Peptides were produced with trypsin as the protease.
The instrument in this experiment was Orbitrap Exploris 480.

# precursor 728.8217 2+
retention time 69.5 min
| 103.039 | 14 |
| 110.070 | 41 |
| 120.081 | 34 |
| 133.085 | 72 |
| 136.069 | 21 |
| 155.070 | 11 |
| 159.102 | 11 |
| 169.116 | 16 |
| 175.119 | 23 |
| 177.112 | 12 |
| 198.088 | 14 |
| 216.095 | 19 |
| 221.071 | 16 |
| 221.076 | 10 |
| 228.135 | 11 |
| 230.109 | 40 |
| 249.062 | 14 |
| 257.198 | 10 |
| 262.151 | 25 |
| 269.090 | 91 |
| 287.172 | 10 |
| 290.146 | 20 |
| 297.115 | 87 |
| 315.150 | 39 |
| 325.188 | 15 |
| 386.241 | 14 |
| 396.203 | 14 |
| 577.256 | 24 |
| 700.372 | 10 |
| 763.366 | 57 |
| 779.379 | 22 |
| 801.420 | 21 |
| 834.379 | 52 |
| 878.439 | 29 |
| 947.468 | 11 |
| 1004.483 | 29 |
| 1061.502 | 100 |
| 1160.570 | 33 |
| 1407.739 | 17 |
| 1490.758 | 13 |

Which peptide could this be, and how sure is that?
* C[+45.9877]FVGGLAWATDDR: very high, 99%

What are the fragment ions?
120.081  imm F
175.119  y1
228.135  internal GGL
290.146  y2
577.256  y5
834.379  y7
947.468  y8
1004.483  y9
1061.502  y10
1160.570  y11

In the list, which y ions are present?
y1, y2, y5, y7, y8, y9, y10 and y11.